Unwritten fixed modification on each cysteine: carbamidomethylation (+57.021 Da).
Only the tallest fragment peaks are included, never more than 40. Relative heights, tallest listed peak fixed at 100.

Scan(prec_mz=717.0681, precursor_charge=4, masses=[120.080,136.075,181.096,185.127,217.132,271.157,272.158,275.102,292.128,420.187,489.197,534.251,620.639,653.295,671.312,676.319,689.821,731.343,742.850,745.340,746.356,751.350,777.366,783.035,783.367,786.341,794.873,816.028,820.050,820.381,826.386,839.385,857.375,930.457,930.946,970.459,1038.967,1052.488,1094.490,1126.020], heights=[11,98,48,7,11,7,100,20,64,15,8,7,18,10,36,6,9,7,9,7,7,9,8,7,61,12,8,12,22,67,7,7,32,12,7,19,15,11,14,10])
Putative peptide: YQQPFEDFR(+10.01)IS(+79.97)QEHLADHFDSR(+10.01) - 0.99
Modified residues: a heavy SILAC label on R9, phosphorylation on S11 and a heavy SILAC label on R22
Calculated monoisotopic mass: 2864.2459 Da
Error: -0.9 ppm
Protein match: 1-phosphatidylinositol 4,5-bisphosphate phosphodiesterase gamma-1 (PLCG1, P19174)
Precursor neutral mass: 2864.243 Da
Order not fixed by the main ion series: Y1-Q2, P4-D7, F8-H14, F19-D20
Matched peaks: 272.158 = y2; 136.075 = imm(Y); 292.128 = b2; 671.312 = y5; 857.375 = y7; 275.102 = b2-NH3; 970.459 = y8; 420.187 = b3; 786.341 = y6; 816.028 = y19^3+; 930.457 = y15-H3PO4^2+; 1052.488 = y17-H3PO4^2+; 120.080 = imm(F); 653.295 = y15^3+; 1126.020 = y18-H3PO4^2+; 489.197 = internal-PFED; 930.946 = y15-H3PO4^2+ iso1; 534.251 = y4; 185.127 = y1

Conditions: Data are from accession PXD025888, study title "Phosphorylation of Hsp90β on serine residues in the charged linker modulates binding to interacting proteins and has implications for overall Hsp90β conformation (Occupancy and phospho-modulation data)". The material is from Homo sapiens. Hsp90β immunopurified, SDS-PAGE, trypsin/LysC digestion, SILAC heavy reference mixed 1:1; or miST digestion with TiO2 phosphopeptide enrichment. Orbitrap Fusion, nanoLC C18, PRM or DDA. Spectrometer: Orbitrap Fusion.